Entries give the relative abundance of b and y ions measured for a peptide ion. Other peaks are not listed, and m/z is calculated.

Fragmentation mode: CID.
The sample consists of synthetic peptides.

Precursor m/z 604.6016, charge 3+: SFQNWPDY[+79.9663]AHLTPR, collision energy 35
235.1077=3 <b2>
272.1717=1 <y2>
363.1663=3 <b3>
373.2194=4 <y3>
469.2182=3 <y7^2>
477.2092=5 <b4>
486.3035=1 <y4>
526.7317=33 <y8^2>
575.2581=100 <y9^2>
663.2885=13 <b5>
668.2977=29 <y10^2>
720.2927=27 <b11^2>
725.3192=31 <y11^2>
789.3484=4 <y12^2>
1149.5089=2 <y9>

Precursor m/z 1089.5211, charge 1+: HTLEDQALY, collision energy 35
481.2405=6 <b4>
596.2675=20 <b5>
724.3260=15 <b6>
795.3632=43 <b7>
851.4146=2 <y7>
908.4472=100 <b8>

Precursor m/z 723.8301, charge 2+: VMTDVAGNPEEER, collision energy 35
231.1162=4 <b2>
304.1616=6 <y2>
332.1638=4 <b3>
387.1748=4 <y6^2>
415.6856=5 <y7^2>
433.2041=5 <y3>
447.1908=12 <b4>
451.2041=1 <y8^2>
500.7383=7 <y9^2>
546.2592=27 <b5>
558.2518=5 <y10^2>
562.2467=3 <y4>
608.7756=23 <y11^2>
617.2963=43 <b6>
659.2995=91 <y5>
674.3178=15 <b7>
773.3424=18 <y6>
788.3607=21 <b8>
830.3639=100 <y7>
901.4010=91 <y8>
1000.4694=14 <y9>
1014.4561=3 <b10>
1115.4963=8 <y10>
1143.4987=3 <b11>
1216.5441=16 <y11>
1272.5413=4 <b12>

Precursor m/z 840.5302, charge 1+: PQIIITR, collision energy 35
276.1666=2 <y2>
339.2027=100 <b3>
389.2507=6 <y3>
452.2867=79 <b4>
502.3347=8 <y4>
565.3708=30 <b5>
615.4188=9 <y5>
666.4185=9 <b6>
743.4774=4 <y6>

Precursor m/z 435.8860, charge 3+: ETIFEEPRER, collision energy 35
175.1190=1 <y1>
279.1613=5 <y4^2>
343.6826=27 <y5^2>
344.1816=7 <b3>
408.2039=97 <y6^2>
481.7382=100 <y7^2>
538.2802=9 <y8^2>
566.2695=1 <b9^2>

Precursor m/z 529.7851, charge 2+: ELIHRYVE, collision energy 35
243.1339=19 <b2>
247.1288=6 <y2>
325.1927=2 <b5^2>
352.1797=32 <y5^2>
356.2180=3 <b3>
406.7243=30 <b6^2>
408.7218=53 <y6^2>
410.1922=4 <y3>
456.2585=100 <b7^2>
465.2638=27 <y7^2>
493.2769=12 <b4>
566.2933=37 <y4>
649.3780=7 <b5>
703.3522=64 <y5>
812.4413=10 <b6>
816.4363=20 <y6>
911.5098=6 <b7>

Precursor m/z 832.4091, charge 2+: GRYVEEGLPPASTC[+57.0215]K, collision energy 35
307.1435=3 <y2>
377.1932=1 <b3>
408.1911=3 <y3>
476.2616=3 <b4>
495.2232=6 <y4>
501.2562=1 <b9^2>
566.2603=2 <y5>
605.3042=9 <b5>
663.3130=8 <y6>
725.8478=2 <y13^2>
734.3468=11 <b6>
759.3563=5 <b14^2>
760.3658=94 <y7>
791.3682=6 <b7>
803.8983=1 <y14^2>
873.4499=2 <y8>
904.4523=100 <b8>
930.4713=10 <y9>
1001.5051=10 <b9>
1059.5139=7 <y10>
1098.5579=1 <b10>
1169.5950=14 <b11>
1188.5565=3 <y11>
1256.6270=7 <b12>
1357.6747=5 <b13>
1450.6882=2 <y13>
1517.7053=3 <b14>

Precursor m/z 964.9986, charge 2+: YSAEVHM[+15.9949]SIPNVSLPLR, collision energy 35
385.2558=8 <y3>
451.1823=2 <b4>
498.3398=3 <y4>
550.2507=2 <b5>
585.3719=11 <y5>
684.4403=4 <y6>
687.3097=11 <b6>
690.3768=17 <y12^2>
739.9110=7 <y13^2>
772.8743=1 <b14^2>
798.4832=2 <y7>
804.4323=3 <y14^2>
834.3451=9 <b7>
839.9509=5 <y15^2>
883.4669=2 <y16^2>
895.5359=100 <y8>
921.3771=7 <b8>
1008.6201=8 <y9>
1034.4612=38 <b9>
1095.6521=19 <y10>
1242.6875=13 <y11>
1344.6252=7 <b12>
1379.7463=12 <y12>
1431.6573=2 <b13>
1478.8148=2 <y13>
1544.7413=6 <b14>
1754.8782=1 <b16>

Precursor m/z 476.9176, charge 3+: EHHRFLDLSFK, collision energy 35
267.1088=12 <b2>
468.2278=6 <b7^2>
494.2973=19 <y4>
513.2925=25 <y8^2>
581.8220=100 <y9^2>
609.3243=19 <y5>